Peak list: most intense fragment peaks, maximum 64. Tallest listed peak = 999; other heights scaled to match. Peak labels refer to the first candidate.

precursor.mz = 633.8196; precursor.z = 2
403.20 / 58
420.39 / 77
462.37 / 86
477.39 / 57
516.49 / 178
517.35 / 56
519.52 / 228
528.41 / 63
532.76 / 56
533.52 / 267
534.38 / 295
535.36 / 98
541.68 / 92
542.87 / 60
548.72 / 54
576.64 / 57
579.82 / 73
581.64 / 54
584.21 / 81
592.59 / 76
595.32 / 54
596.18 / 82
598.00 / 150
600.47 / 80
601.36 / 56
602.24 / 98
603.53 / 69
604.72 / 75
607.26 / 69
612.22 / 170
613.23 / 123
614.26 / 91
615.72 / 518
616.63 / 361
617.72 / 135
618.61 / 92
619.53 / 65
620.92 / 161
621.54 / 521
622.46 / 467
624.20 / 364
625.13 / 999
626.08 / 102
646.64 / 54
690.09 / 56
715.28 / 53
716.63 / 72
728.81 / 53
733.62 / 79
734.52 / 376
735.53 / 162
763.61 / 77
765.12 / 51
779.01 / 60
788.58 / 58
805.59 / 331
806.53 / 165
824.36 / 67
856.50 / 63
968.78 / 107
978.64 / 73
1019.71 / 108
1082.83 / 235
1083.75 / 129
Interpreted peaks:
420.39 → y4
477.39 → y5 +G
534.38 → y6 +G
621.54 → y7 +S
734.52 → y8 +L
805.59 → y9 +A
968.78 → y10 +Y
1082.83 → y11 +N
462.37 → b4
533.52 → b5 +A
646.64 → b6 +L
733.62 → b7 +S
1019.71 → b11
603.53 → y7-H2O
788.58 → y9-NH3
516.49 → b5-NH3 or y6-H2O
625.13 → parent-H2O 2+
535.36 → y6 isotope
735.53 → y8 isotope
806.53 → y9 isotope
1083.75 → y11 isotope
Best hit: IANYALSGGGDTK
Chance of being right: 99%
Modified residues: none
Chemical formula: C54H87N15O20
Theoretical neutral mass: 1265.6252 Da
Error: -0.4 ppm
Bonds covered: 9 of 12
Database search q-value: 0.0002
Measured neutral mass: 1265.625 Da

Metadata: In terms of species, the sample is from Selaginella moellendorffii. Experimental condition: run type: fraction series; material: green tissue; extract: native protein extract, size exclusion chromatography; fraction: SEC fraction 23. The digestion used trypsin. The peptides were measured on Orbitrap Fusion Lumos. Low-resolution MS/MS; allow 0.5 m/z on fragment masses.